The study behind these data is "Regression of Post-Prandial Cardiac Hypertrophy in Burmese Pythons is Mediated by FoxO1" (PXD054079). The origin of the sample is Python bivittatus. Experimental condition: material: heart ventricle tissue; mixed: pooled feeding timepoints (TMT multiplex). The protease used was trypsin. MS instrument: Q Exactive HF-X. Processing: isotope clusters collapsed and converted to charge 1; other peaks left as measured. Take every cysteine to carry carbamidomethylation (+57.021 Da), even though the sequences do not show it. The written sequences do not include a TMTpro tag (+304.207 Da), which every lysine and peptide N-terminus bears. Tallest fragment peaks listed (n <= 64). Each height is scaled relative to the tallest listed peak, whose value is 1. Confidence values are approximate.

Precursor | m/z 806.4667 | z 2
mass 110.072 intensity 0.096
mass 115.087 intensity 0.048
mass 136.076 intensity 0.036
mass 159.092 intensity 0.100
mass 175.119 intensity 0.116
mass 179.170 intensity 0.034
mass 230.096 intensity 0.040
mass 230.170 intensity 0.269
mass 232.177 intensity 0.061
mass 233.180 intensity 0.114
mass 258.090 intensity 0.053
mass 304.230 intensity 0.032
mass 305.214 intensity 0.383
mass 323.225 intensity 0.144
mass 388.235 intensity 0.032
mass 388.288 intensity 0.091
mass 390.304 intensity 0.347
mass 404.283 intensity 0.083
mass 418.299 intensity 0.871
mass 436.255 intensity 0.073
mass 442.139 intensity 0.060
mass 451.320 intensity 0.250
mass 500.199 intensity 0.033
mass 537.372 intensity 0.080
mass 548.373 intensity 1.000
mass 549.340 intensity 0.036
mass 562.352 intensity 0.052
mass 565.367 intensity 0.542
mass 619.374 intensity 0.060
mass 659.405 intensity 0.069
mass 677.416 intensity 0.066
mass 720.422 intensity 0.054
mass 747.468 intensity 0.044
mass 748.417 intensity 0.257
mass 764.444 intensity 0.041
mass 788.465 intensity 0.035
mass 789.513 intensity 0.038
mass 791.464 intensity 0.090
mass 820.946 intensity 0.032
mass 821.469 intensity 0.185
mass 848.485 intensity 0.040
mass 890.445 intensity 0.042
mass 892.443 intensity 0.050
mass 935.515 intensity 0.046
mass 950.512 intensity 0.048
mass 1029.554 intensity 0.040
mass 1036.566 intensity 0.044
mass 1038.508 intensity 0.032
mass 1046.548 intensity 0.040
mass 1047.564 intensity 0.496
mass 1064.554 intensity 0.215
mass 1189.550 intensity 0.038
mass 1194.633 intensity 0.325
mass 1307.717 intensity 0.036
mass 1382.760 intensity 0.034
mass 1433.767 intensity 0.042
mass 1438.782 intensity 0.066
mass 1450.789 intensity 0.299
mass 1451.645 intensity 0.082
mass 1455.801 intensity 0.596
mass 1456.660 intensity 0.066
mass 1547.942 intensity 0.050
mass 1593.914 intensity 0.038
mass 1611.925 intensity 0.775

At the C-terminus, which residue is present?
Lysine, i.e. K.

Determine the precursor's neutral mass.
Evaluating 2 × (m/z − 1.00728) gives 1610.919 Da.

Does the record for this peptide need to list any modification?
Modifications to report: none.

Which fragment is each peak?
451.320 y_1 +K
548.373 y_2 +P
677.416 y_3 +E
764.444 y_4 +S
821.469 y_5 +G
950.512 y_6 +E
1047.564 y_7 +P
1194.633 y_8 +F
418.299 b_1 +I
565.367 b_2 +F
791.464 b_4 +PE
848.485 b_5 +G
935.515 b_6 +S
1064.554 b_7 +E
659.405 y_3-H2O
1029.554 y_7-H2O
1046.548 b_7-H2O
390.304 a_1
537.372 a_2
1036.566 a_7
1611.925 precursor
500.199 int. PEGSE
305.214 whole tag

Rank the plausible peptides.
IFPEGSEPK (prob. 0.99)

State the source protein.
Ubiquitin thioesterase OTUB1 (OTUB1, A0A9F2RC72), residues 218 to 226.

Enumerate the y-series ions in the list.
y1, y2, y3, y4, y5, y6, y7 and y8.

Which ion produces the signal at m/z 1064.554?
The ion observed at m/z 1064.554 is b_7. It represents the first 7 residues (IFPEGSE), charge 1+.